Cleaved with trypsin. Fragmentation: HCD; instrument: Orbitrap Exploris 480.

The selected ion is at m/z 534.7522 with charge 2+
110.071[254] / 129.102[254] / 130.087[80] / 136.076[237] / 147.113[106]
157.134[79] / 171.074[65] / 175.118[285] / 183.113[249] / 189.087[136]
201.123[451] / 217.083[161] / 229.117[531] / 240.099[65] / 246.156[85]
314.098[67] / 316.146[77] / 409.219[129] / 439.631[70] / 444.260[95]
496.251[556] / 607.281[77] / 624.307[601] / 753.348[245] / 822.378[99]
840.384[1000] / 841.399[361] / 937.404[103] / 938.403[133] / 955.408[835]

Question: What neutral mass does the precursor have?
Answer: Neutral mass = 2 × (m/z − 1.00728) = 1067.490 Da.

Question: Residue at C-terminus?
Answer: The residue is arginine (R).

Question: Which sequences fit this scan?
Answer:
1. LDSEQSYAR [almost certain]

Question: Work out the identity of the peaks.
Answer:
175.118  y1
246.156  y2
409.219  y3
496.251  y4
624.307  y5
753.348  y6
840.384  y7
955.408  y8
229.117  b2
316.146  b3
607.281  y5-NH3
822.378  y7-H2O
937.404  y8-H2O
201.123  a2
189.087  SE-CO internal
217.083  SE internal
136.076  immonium Y

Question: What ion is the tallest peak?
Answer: The ion y7 accounts for m/z 840.384: the last 7 residues (SEQSYAR), charge 1+.